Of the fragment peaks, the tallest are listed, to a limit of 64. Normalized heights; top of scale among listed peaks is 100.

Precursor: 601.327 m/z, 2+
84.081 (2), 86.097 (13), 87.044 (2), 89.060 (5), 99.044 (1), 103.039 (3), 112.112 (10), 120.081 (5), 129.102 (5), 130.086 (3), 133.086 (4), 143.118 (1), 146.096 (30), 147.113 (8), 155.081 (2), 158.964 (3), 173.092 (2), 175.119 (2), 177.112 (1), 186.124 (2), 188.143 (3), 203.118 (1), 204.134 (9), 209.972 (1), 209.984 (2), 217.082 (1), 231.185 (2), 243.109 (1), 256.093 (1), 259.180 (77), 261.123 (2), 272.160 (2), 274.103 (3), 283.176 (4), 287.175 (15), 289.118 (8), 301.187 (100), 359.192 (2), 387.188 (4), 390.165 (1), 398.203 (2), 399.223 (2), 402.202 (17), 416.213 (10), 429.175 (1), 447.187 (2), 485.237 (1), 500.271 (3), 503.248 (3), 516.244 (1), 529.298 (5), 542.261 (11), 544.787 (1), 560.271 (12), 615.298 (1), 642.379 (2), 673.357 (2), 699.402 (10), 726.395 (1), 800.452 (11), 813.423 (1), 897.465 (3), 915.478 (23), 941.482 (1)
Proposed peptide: (+26.02)-LFDTGLLDPGK, fairly confident
Cleavages seen: 9 of 10
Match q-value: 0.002
From protein: Blue (Type 1) copper domain-containing protein (NVIE_029580, A0A060HUZ2)
Location: 129-139
Taxon: Nitrososphaera viennensis
Order not fixed by the main ion series: L1-F2
Fragment ions: 147.113 -> y1 +K; 204.134 -> y2 +G; 301.187 -> y3 +P; 416.213 -> y4 +D; 529.298 -> y5 +L; 642.379 -> y6 +L; 699.402 -> y7 +G; 800.452 -> y8 +T; 915.478 -> y9 +D; 287.175 -> b2 +(+26.02)-LF; 402.202 -> b3 +D; 503.248 -> b4 +T; 560.271 -> b5 +G; 673.357 -> b6 +L; 129.102 -> y1-H2O; 130.086 -> y1-NH3; 186.124 -> y2-H2O; 283.176 -> y3-H2O; 398.203 -> y4-H2O; 897.465 -> y9-H2O; 485.237 -> b4-H2O; 542.261 -> b5-H2O; 112.112 -> a1; 259.180 -> a2; 155.081 -> internal-PG; 217.082 -> internal-DT; 256.093 -> internal-DTG-H2O; 272.160 -> internal-TGL; 274.103 -> internal-DTG; 387.188 -> internal-DTGL; 399.223 -> internal-GLLD; 84.081 -> Imm-K-NH3; 86.097 -> Imm-L/I; 120.081 -> Imm-F

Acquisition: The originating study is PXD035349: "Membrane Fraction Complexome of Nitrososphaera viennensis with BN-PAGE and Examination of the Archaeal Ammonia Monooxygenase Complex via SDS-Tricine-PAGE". The sample was obtained from Nitrososphaera viennensis EN76. Sample conditions: strain: EN76; material: membrane fraction; medium: freshwater medium with ammonium chloride and pyruvate; setting: continuous bioreactor culture; extract: n-dodecyl-beta-D-maltoside solubilised membrane proteins, gel bands. The proteins were cleaved with trypsin. Instrument for these spectra: Q Exactive HF. Peaks come from MaxQuant's processed lists, in which most multiply charged fragments are given as 1+.